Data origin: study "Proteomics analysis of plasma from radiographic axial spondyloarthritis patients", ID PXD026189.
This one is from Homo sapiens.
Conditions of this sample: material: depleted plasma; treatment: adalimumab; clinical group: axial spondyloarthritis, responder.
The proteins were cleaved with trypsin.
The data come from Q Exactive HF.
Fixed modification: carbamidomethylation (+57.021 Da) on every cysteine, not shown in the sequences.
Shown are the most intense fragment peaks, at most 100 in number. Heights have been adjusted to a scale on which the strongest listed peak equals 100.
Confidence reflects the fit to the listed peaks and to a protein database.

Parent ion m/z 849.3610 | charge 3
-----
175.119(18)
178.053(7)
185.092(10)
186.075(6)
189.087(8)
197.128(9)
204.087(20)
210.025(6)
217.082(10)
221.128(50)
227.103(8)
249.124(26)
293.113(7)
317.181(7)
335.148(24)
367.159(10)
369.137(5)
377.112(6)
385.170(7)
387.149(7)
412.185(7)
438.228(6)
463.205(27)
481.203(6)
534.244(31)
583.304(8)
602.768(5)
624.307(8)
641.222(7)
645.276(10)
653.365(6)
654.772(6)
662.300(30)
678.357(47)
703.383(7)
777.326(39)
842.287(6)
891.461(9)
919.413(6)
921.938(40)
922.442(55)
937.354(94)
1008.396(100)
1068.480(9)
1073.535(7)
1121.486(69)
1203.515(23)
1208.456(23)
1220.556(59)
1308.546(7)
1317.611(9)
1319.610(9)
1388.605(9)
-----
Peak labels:
y1 +R 175.12
y2 +C 335.15
y3 +Q 463.21
y4 +A 534.24
y5 +Q 662.30
y6 +D 777.33
y7 +C 937.35
y8 +A 1008.40
y9 +L 1121.49
y10 +V 1220.56
y11 +V 1319.61
b2 +SQ[+0.9840] 217.08
b3 +C 377.11
b5 +TY 641.22
b7 +SN 842.29
y5-NH3 645.28
y10-NH3 1203.52
b11-H2O 1208.46
a2 189.09
PE internal 227.10
PEGT internal 385.17
PEGTVV internal 583.30
Best hit: SQ[+0.9840]CTYSNPEGTVVLACDQAQCR isolated at M+1 [85%]
Elemental formula: C101H161N31O40S3; Calculated mass: 2544.0679 Da; Share of listed intensity explained: 60%; Protein: Carboxypeptidase N subunit 2 (CPN2, P22792)